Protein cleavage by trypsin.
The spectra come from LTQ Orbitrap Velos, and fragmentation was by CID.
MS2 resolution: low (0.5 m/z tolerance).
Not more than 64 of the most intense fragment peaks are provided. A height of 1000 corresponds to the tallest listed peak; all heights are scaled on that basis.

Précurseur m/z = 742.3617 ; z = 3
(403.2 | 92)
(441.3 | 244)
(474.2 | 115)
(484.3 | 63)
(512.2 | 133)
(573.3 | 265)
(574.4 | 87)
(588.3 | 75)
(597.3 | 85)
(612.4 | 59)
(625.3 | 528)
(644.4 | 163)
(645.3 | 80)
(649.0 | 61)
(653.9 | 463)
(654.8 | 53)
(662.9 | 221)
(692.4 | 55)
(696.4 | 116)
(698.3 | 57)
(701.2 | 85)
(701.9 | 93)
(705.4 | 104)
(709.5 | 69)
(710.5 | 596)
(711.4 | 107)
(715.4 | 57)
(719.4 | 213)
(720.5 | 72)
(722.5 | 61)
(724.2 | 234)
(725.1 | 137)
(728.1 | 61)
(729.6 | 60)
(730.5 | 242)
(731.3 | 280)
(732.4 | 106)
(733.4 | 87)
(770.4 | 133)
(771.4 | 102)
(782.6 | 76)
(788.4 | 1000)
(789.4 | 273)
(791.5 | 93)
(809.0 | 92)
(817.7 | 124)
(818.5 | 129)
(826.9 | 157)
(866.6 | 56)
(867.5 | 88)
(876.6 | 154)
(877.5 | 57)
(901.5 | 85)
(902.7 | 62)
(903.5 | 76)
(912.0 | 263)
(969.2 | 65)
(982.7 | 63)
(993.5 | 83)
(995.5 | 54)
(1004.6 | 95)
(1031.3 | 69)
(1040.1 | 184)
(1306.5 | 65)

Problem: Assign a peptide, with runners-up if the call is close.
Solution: FDWDKSDVTETIGSAVANAAK [0.99]

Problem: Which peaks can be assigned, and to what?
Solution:
y9 788.4
b12-H2O++ 710.5
b11-H2O++ 653.9
y8 731.3
y9 13C 789.4
y6 573.3
b17++ 912.0
y15++ 724.2
b11++ 662.9
b12++ 719.4
b20++ 1040.1
y7 644.4
b15++ 826.9
b16++ 876.6
y9-H2O 770.4
y5 474.2
y8 13C 732.4
b19++ 1004.6
b14++ 791.5
y4 403.2
b16-H2O++ 867.5
y6 13C 574.4
y10 901.5
b8 993.5
y7 13C 645.3
b11-H2O 1306.5
b10++ 612.4
b5 692.4
b19-H2O++ 995.5

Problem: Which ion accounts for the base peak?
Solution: The peak at m/z 788.4 belongs to y9, i.e. the last 9 residues (GSAVANAAK), charge 1+.

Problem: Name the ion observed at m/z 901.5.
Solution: m/z 901.5 is identified as y10, representing the last 10 residues (IGSAVANAAK), charge 1+.

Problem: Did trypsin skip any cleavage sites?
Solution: 1, after K5.

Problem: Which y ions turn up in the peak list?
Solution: y4, y5, y6, y7, y8, y9, y10 and y15.